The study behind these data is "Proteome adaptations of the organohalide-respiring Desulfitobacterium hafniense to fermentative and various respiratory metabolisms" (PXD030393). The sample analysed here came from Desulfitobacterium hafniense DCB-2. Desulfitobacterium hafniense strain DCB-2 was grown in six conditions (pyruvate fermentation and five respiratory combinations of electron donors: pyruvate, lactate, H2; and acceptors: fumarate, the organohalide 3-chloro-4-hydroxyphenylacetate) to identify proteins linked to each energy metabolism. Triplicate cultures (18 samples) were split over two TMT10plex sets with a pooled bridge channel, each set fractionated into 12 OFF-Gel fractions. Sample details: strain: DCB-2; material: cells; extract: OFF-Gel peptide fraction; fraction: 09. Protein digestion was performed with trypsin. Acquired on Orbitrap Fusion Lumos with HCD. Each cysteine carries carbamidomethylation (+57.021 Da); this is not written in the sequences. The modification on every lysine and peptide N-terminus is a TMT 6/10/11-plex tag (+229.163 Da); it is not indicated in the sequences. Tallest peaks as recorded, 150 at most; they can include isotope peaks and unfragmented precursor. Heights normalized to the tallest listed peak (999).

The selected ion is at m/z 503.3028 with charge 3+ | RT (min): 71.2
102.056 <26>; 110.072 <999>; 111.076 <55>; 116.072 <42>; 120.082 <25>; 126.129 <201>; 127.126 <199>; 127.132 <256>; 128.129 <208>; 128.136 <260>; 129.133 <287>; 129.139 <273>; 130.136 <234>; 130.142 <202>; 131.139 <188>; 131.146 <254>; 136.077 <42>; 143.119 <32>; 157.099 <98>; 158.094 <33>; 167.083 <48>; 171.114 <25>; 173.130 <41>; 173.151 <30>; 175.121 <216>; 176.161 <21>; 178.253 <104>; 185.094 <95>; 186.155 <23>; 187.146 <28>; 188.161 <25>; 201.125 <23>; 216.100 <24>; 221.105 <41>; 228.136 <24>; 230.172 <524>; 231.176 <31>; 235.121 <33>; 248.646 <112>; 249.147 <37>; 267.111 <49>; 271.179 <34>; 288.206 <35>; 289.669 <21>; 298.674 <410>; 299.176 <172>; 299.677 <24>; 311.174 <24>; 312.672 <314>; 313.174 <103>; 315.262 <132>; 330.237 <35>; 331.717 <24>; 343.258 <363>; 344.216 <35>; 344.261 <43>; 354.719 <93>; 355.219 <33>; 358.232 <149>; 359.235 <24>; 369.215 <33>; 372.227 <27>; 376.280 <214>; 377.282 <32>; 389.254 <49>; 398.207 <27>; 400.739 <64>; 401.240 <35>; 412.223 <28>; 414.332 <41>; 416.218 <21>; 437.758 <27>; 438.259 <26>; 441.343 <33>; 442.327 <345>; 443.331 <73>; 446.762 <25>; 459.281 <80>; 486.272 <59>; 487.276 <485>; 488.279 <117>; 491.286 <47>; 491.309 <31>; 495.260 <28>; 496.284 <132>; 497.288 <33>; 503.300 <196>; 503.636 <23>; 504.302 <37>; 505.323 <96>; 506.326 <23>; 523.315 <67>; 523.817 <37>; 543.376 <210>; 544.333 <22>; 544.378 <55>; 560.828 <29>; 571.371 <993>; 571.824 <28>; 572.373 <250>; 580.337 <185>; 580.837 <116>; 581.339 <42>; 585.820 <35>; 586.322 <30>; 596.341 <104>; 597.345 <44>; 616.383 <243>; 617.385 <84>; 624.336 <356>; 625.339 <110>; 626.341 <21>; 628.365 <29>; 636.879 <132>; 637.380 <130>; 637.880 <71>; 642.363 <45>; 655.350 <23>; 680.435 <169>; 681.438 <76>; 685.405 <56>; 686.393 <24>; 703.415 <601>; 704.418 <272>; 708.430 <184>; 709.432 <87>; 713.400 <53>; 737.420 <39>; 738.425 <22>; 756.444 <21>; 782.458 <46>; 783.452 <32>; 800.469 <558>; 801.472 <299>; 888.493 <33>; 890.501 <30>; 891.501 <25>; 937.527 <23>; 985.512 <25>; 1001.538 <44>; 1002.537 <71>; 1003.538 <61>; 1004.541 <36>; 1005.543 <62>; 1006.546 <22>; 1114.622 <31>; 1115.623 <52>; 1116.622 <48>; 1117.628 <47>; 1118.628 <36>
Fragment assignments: 102.056 [E immonium], 110.072 [H immonium], 111.076 [H immonium 13C], 126.129 [reporter], 127.126 [reporter], 127.132 [reporter], 128.129 [reporter], 128.136 [reporter], 129.133 [reporter], 129.139 [reporter], 130.136 [reporter], 130.142 [reporter], 131.139 [reporter], 131.146 [reporter], 157.099 [int. PS-CO], 158.094 [y1-NH3], 167.083 [int. PS-H2O], 173.130 [int. SL-CO], 175.121 [y1], 185.094 [int. PS], 201.125 [int. SL], 216.100 [int. NT], 228.136 [int. LN], 230.172 [tag ion], 231.176 [tag ion 13C], 235.121 [int. HP], 267.111 [int. EH], 271.179 [y2-NH3], 288.206 [y2], 315.262 [a1], 343.258 [b1], 344.261 [b1 13C], 354.719 [b4^2], 355.219 [b4^2 13C], 372.227 [y3-NH3], 389.254 [y3], 400.739 [y7^2], 401.240 [y7^2 13C], 412.223 [int. PSLN], 414.332 [a2], 416.218 [int. SLNT], 437.758 [b6-H2O^2], 438.259 [b6-H2O^2 13C], 442.327 [b2], 443.331 [b2 13C], 446.762 [b6^2], 486.272 [y4-NH3], 503.300 [parent^3], 503.636 [parent^3 13C], 543.376 [a3], 544.378 [a3 13C], 571.371 [b3], 572.373 [b3 13C], 616.383 [y5], 617.385 [y5 13C], 680.435 [a4], 681.438 [a4 13C], 685.405 [y6-H2O], 686.393 [y6-NH3], 703.415 [y6], 704.418 [y6 13C], 708.430 [b4], 709.432 [b4 13C], 782.458 [y7-H2O], 800.469 [y7], 801.472 [y7 13C], 937.527 [y8]
Top hit: IVEHPSLNTIR
Confidence: 99%
Mods: only the fixed ones | Molecular formula: C64[13C]4H115N18[15N]O19 | Mass error: +9.6 ppm | Backbone bonds with an ion: 9 of 10 | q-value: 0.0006 | Protein's organism: Desulfitobacterium hafniense | Observed mass: 1506.887 Da | Residues the ladder does not order: L7-N8